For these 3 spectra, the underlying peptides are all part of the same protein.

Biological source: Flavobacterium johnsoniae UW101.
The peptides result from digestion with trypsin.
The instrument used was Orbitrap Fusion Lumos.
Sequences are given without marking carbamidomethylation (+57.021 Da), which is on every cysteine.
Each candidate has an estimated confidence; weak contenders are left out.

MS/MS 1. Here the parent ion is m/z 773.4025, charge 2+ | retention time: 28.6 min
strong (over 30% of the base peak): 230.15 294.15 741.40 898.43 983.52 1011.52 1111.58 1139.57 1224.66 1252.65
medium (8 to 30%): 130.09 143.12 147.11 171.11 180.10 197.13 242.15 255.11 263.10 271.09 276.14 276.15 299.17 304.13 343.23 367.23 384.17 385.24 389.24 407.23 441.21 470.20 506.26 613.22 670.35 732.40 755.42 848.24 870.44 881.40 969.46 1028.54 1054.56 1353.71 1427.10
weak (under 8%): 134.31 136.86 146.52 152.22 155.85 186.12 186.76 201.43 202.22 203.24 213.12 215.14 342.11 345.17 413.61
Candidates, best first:
- GILDRDNNLQIM[Oxidation]K (confidence 0.99)
Assigned peaks: 1139.57 -> b10 | 898.43 -> b8 | 1224.66 -> a11 | 1011.52 -> b9 | 294.15 -> y2 | 230.15 -> y2-CH4SO | 741.40 -> precursor-CH4SO++ | 1111.58 -> a10 | 983.52 -> a9 | 1252.65 -> b11 | 147.11 -> y1 | 143.12 -> a2 | 343.23 -> y3-CH4SO | 506.26 -> b9++ | 407.23 -> y3 | 130.09 -> y1-NH3 | 881.40 -> b8-NH3 | 276.14 -> y2-H2O | 242.15 -> internal LQ | 870.44 -> a8 | 441.21 -> b8-NH3++ | 670.35 -> b6 | 171.11 -> b2

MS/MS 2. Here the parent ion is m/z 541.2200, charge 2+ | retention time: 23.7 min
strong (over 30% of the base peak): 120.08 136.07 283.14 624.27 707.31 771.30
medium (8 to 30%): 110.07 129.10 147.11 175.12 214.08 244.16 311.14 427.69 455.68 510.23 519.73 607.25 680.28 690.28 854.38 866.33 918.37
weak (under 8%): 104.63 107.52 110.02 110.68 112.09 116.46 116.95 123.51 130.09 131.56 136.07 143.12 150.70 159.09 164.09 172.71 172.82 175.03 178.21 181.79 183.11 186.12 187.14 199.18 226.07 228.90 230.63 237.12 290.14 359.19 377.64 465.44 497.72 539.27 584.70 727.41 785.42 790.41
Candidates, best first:
- YFM[Oxidation]NGYDR (confidence 0.99)
Assigned peaks: 136.07 -> Imm-Y | 707.31 -> y6-CH4SO | 283.14 -> a2 | 624.27 -> y5 | 120.08 -> Imm-F | 771.30 -> y6 | 175.12 -> y1 | 510.23 -> y4 | 311.14 -> b2 | 918.37 -> y7 | 607.25 -> y5-NH3 | 377.64 -> y6-NH3++ | 290.14 -> y2 | 112.09 -> Imm-R-NH3

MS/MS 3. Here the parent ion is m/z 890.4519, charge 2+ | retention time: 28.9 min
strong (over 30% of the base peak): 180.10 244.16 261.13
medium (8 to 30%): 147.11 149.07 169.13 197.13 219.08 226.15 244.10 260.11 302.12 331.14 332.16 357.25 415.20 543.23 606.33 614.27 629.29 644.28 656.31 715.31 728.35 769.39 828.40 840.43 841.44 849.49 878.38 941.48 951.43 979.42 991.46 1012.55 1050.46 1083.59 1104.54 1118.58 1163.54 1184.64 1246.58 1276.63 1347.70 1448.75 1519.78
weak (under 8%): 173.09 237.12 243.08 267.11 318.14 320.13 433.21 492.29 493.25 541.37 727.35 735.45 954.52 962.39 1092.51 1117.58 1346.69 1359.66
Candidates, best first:
- IM[Oxidation]ATYTAYNGHAILPK (confidence 0.99)
Assigned peaks: 244.16 -> y2 | 261.13 -> b2 | 332.16 -> b3 | 1347.70 -> y12 | 1184.64 -> y11 | 1519.78 -> y14 | 197.13 -> b2-CH4SO | 1448.75 -> y13 | 415.20 -> b4-H2O | 357.25 -> y3 | 849.49 -> y8 | 1083.59 -> y10 | 302.12 -> internal M[Oxidation]AT-H2O | 1012.55 -> y9 | 1246.58 -> b12-CH4SO | 226.15 -> y2-H2O | 147.11 -> y1 | 433.21 -> b4 | 320.13 -> internal M[Oxidation]AT | 541.37 -> y5 | 1359.66 -> b13-CH4SO | 735.45 -> y7

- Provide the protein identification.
  Glycosidase (Fjoh_0171, A5FNK7).

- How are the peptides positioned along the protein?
  YFMNGYDR (23-30), GILDRDNNLQIMK (153-165), IMATYTAYNGHAILPK (291-306).

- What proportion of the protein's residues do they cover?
  Coverage by residue: 37 of 488 (8%).